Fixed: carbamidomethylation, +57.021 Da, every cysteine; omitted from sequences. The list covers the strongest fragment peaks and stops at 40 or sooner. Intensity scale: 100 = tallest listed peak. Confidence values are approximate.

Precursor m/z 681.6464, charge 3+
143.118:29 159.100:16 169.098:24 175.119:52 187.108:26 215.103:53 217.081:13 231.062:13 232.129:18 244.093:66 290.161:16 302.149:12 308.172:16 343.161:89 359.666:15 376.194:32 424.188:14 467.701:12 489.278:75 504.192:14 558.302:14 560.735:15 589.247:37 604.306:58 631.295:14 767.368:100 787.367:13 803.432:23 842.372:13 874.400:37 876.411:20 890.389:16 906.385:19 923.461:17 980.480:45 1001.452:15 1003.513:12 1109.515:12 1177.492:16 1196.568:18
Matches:
1. GIHGEHSESEGGVYDISNR - 99%
Modifications: none; Molecular formula: C84H127N27O33; Monoisotopic mass: 2041.9090 Da; Precursor mass error: +4.1 ppm; Share of listed intensity explained: 66%; Protein match: arginine kinase (argk-1, O45518); Residues: 325-343; Taxon: Caenorhabditis elegans; Neutral mass: 2041.917 Da; Residues whose order the peaks leave open: G1-H3, G4-H6, S17-N18
Peak labels:
y6 767.37
int. EGGV 343.16
y4 489.28
int. EGG 244.09
y5 604.31
y1 175.12
y9 980.48
b12(2+) 589.25
y3 376.19
a2 143.12
y8 923.46
b12 1177.49
b3 308.17
b3-H2O 290.16
b11(2+) 560.74
b7(2+) 359.67
b6 631.30
b8(2+) 424.19
int. SE 217.08
b9(2+) 467.70
y10 1109.52

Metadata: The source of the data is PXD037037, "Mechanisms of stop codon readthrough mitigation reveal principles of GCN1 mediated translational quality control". Species listed for the study: Caenorhabditis elegans and Homo sapiens. Digestion: trypsin. MS2 spectra: HCD, acquired on Q Exactive HF.